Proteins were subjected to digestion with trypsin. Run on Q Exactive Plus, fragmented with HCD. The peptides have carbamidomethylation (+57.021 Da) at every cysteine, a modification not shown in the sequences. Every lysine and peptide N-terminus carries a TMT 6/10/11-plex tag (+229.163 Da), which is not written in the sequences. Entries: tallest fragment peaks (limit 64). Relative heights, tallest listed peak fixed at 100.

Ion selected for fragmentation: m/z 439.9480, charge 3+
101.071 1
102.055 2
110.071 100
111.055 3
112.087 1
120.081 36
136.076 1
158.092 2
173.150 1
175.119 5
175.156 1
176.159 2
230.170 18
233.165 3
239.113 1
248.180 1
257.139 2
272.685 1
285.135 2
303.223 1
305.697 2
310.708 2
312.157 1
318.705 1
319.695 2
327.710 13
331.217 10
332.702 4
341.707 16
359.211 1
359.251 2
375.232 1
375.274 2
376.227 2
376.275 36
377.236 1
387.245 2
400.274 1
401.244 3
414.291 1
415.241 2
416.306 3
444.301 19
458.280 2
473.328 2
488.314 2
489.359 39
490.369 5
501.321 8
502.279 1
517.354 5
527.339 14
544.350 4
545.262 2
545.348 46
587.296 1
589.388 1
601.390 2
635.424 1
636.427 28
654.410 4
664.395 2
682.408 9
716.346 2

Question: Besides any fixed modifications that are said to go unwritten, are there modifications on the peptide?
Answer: Nope.

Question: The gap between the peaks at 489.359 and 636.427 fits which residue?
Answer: The distance between the peaks is 147.068, which fits the residue mass of phenylalanine (F), 147.068.

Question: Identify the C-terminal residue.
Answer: K (lysine).

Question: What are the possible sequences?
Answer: TLTHFLK
Confidence in the match: confident
Competing matches: none close

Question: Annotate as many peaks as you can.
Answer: 110.071 H immonium | 120.081 F immonium | 230.170 whole tag | 239.113 int(TH) | 257.139 int(HF-CO) | 285.135 int(HF) | 303.223 a1 | 331.217 b1 | 332.702 b4-H2O²⁺ | 341.707 b4²⁺ | 359.251 y1-NH3 | 376.275 y1 | 387.245 y4²⁺ | 415.241 b5²⁺ | 416.306 a2 | 444.301 b2 | 489.359 y2 | 517.354 a3 | 527.339 b3-H2O | 545.348 b3 | 636.427 y3 | 654.410 a4 | 664.395 b4-H2O | 682.408 b4

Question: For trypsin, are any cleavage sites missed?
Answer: It has none.

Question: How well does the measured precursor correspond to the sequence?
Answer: Since the calculated m/z is 439.9480, the error works out to 0.0 ppm.

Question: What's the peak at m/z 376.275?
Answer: That's y1 at m/z 376.275, in other words the last residue (K), charge 1+.